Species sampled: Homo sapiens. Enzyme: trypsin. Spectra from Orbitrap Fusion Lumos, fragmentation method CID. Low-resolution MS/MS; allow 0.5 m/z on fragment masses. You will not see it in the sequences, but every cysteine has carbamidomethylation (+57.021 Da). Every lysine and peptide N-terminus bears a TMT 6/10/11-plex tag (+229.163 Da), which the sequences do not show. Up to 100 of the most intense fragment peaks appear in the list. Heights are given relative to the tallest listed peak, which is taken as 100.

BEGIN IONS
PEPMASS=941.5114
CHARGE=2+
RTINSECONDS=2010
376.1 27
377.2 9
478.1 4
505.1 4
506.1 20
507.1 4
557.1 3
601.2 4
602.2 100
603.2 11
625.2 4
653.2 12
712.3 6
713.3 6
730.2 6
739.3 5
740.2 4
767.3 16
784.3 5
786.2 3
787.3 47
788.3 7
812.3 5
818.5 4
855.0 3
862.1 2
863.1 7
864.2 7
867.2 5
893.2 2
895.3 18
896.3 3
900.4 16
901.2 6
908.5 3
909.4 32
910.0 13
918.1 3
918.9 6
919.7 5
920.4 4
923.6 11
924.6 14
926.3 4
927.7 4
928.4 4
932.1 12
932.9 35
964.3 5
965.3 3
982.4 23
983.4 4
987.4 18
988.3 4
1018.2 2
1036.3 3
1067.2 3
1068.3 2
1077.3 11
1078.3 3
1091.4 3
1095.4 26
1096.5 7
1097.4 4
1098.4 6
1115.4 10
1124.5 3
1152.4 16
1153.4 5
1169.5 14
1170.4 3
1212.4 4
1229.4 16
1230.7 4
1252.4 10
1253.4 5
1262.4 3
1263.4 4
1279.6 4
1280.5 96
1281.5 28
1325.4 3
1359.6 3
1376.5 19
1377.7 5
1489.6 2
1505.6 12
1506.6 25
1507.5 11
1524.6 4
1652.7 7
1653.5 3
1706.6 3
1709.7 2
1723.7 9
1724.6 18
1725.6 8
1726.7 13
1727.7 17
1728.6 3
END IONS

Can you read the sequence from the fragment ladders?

Precursor: m/z 941.5114; charge: 2+; neutral mass: 1881.008 Da.

y ions, from the C-terminus, starting at water plus a proton (19.018):
y1 376.1: +357.1 = K(+229.16)
y2 505.1: +129.0 = E
y3 602.2: +97.1 = P
y4 730.2: +128.0 = Q
y5 787.3: +57.1 = G
y6 900.4: +113.1 = L/I
y7 987.4: +87.0 = S
y8 1115.4: +128.0 = Q
y9 1229.4: +114.0 = N
y10 1376.5: +147.1 = F
y11 1505.6: +129.1 = E
Step from the final y ion to the whole peptide (MH+): 376.4 = F with the terminal +229.16

Reading the b ions from the N-terminus, with a proton (1.007) as the start:
b2 506.1: +505.1 = possibly E + F, or E + M(+15.99), or L/I + Y, after taking off the terminal +229.16
b3 653.2: +147.1 = F
b4 767.3: +114.1 = N
b5 895.3: +128.0 = Q
b6 982.4: +87.1 = S
b7 1095.4: +113.0 = L/I
b8 1152.4: +57.0 = G
b9 1280.5: +128.1 = Q
b11 1506.6: +226.1 = possibly E + P, or L/I + L/I
End of the b ladder to MH+ - H2O: 357.4 = K(+229.16)

Peptide matched to the spectrum: FEFNQSLGQPEK, computed mass 1881.004 Da. The ladders do not distinguish L from I.

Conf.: 0.99
Fragment assignments: 602.2 [y3]; 1280.5 [b9]; 787.3 [y5]; 1281.5 [b9 isotope]; 376.1 [y1]; 1095.4 [b7]; 1506.6 [b11]; 982.4 [b6]; 506.1 [b2]; 1376.5 [y10]; 895.3 [b5]; 987.4 [y7]; 900.4 [y6]; 1229.4 [y9]; 767.3 [b4]; 1152.4 [b8]; 653.2 [b3]; 1505.6 [y11]; 932.1 [p-H2O^2]; 1507.5 [b11 isotope]; 1077.3 [b7-H2O]; 603.2 [y3 isotope]; 1115.4 [y8]; 788.3 [y5 isotope]; 1096.5 [b7 isotope]; 730.2 [y4]; 1098.4 [y8-NH3]; 713.3 [y4-NH3]; 901.2 [y6 isotope]; 712.3 [y4-H2O]; 739.3 [a4]; 867.2 [a5]; 1153.4 [b8 isotope]; 964.3 [b6-H2O]; 1212.4 [y9-NH3]; 1263.4 [b9-NH3]; 478.1 [a2]; 507.1 [b2 isotope]; 988.3 [y7 isotope]; 983.4 [b6 isotope]; 625.2 [a3]; 505.1 [y2]; 1124.5 [a8]; 896.3 [b5 isotope]; 1262.4 [b9-H2O]; 1489.6 [b11-NH3]